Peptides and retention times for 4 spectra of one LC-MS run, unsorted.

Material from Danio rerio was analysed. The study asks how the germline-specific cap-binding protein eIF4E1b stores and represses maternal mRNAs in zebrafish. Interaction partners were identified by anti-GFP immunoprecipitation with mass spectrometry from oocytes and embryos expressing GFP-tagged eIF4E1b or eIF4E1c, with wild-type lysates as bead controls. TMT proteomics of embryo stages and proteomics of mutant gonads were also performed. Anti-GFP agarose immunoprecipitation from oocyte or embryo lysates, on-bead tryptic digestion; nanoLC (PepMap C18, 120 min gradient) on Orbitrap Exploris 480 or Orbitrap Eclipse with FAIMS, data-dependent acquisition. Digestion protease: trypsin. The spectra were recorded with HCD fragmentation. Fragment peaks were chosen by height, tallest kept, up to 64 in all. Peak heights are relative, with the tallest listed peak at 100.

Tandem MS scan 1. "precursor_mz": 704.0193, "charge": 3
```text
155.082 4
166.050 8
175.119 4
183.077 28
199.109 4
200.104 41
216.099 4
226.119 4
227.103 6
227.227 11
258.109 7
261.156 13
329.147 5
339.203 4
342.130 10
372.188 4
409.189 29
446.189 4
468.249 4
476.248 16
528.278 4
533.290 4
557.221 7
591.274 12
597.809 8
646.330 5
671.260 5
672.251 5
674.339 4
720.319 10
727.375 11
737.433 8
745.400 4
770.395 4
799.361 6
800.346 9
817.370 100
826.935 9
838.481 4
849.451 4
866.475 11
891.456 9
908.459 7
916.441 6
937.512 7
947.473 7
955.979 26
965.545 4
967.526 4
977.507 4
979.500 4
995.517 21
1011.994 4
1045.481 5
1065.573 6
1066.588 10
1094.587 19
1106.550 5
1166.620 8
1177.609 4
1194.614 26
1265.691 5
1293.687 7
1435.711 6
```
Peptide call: AQEELRPLQEVPEDSQNK
Probability: 99%
Close rivals: nothing close
What each peak is:
- 183.077: b2-NH3
- 199.109: int(PE-CO)
- 200.104: b2
- 216.099: int(SQ)
- 227.103: int(PE)
- 258.109: int(QE)
- 261.156: y2
- 329.147: b3
- 339.203: int(PLQ)
- 342.130: int(PED)
- 372.188: y3-NH3
- 409.189: y7^2
- 468.249: int(PLQE)
- 476.248: y4
- 528.278: int(EELR)
- 533.290: b9^2
- 557.221: int(PEDSQ)
- 591.274: y5
- 597.809: b10^2
- 671.260: int(PEDSQN)
- 720.319: y6
- 727.375: b6
- 770.395: y13^2
- 799.361: y7-H2O
- 800.346: y7-NH3
- 817.370: y7
- 826.935: y14^2
- 891.456: y15^2
- 916.441: y8
- 937.512: b8
- 947.473: y16-NH3^2
- 955.979: y16^2
- 1045.481: y9
- 1065.573: b9
- 1166.620: a10
- 1194.614: b10
- 1265.691: a11
- 1293.687: b11
tR = 50.7 min

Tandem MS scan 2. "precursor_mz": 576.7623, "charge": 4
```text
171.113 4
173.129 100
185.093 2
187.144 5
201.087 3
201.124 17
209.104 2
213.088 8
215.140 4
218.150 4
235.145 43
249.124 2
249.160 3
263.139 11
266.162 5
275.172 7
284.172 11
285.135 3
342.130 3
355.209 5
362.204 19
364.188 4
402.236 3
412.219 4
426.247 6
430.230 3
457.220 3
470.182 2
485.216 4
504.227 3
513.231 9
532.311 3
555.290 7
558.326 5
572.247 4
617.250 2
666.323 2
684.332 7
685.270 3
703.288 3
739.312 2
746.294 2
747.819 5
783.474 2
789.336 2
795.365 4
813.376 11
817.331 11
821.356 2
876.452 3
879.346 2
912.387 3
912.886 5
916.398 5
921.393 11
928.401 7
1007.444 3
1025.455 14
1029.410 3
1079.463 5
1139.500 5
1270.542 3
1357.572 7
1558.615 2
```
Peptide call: SLYVAEFHSMNPDEEEAAHK
Probability: 99%
Close rivals: nothing close
What each peak is:
- 171.113: int(VA)
- 173.129: a2
- 185.093: int(PD-CO)
- 201.087: int(AE)
- 201.124: b2
- 209.104: int(AH)
- 213.088: int(PD)
- 235.145: int(YV-CO)
- 263.139: int(YV)
- 266.162: y2-H2O
- 284.172: y2
- 285.135: int(FH)
- 342.130: int(PDE)
- 355.209: y3
- 364.188: b3
- 426.247: y4
- 470.182: int(HSMN)
- 485.216: int(AEFH)
- 504.227: y9-H2O^2
- 513.231: y9^2
- 555.290: y5
- 666.323: y6-H2O
- 684.332: y6
- 739.312: y13-NH3^2
- 747.819: y13^2
- 795.365: y7-H2O
- 813.376: y7
- 821.356: y14^2
- 912.387: y16-H2O^2
- 912.886: y16-NH3^2
- 921.393: y16^2
- 928.401: y8
- 1007.444: y9-H2O
- 1025.455: y9
- 1079.463: b19^2
- 1139.500: y10
- 1270.542: y11
- 1357.572: y12
tR = 59.7 min

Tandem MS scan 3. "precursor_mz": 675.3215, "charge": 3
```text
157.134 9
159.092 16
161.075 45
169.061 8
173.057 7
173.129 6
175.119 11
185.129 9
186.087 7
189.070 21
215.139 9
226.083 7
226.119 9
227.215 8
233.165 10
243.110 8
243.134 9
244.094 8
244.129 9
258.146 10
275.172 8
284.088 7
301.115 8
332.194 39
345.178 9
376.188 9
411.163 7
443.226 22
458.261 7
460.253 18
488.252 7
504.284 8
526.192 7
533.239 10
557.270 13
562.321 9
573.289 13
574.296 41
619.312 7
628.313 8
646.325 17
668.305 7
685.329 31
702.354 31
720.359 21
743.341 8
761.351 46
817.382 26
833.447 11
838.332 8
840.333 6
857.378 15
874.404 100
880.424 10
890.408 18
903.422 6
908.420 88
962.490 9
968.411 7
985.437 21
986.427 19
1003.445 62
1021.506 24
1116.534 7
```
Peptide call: GMTDKLDFLEGDQNQGQK
Probability: 99%
Close rivals: nothing close
What each peak is:
- 161.075: a2
- 173.057: int(GD)
- 186.087: int(QG)
- 189.070: b2
- 215.139: int(LE-CO)
- 243.110: int(QN)
- 243.134: int(LE)
- 244.094: int(DQ)
- 244.129: int(DK)
- 258.146: y2-NH3
- 275.172: y2
- 301.115: int(GDQ)
- 332.194: y3
- 345.178: int(TDK)
- 376.188: int(LDF)
- 443.226: y4-NH3
- 458.261: int(TDKL)
- 460.253: y4
- 504.284: int(KLDF)
- 533.239: b5
- 557.270: y5-NH3
- 574.296: y5
- 628.313: b6-H2O
- 646.325: b6
- 685.329: y6-NH3
- 702.354: y6
- 743.341: b7-H2O
- 761.351: b7
- 817.382: y7
- 857.378: y8-NH3
- 874.404: y8
- 880.424: a8
- 890.408: b8-H2O
- 908.420: b8
- 985.437: y9-H2O
- 986.427: y9-NH3
- 1003.445: y9
- 1021.506: b9
- 1116.534: y10
tR = 72.0 min

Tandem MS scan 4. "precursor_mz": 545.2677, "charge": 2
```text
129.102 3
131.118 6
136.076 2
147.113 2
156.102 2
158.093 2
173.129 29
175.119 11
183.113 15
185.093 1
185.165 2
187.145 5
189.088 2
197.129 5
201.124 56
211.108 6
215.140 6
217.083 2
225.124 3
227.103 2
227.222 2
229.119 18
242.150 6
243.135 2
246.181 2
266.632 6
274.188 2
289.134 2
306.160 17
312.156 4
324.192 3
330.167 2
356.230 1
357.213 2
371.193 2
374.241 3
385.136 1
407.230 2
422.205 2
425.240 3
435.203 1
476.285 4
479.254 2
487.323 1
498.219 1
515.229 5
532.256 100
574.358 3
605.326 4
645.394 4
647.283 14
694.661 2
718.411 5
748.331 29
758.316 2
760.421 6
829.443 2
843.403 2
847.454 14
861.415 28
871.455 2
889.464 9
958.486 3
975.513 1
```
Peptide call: EVLTDPEMR
Probability: 99%
Close rivals: nothing close
What each peak is:
- 158.093: y1-NH3
- 175.119: y1
- 187.145: int(LT-CO)
- 189.088: int(TD-CO)
- 197.129: int(LT-H2O)
- 201.124: a2
- 211.108: b2-H2O
- 215.140: int(LT)
- 217.083: int(TD)
- 227.103: int(PE)
- 229.119: b2
- 266.632: y4^2
- 289.134: y2-NH3
- 306.160: y2
- 312.156: int(LTD-H2O)
- 324.192: b3-H2O
- 330.167: int(LTD)
- 422.205: y7-H2O^2
- 425.240: b4-H2O
- 435.203: y3
- 515.229: y4-NH3
- 532.256: y4
- 647.283: y5
- 748.331: y6
- 843.403: y7-H2O
- 861.415: y7
tR = 47.1 min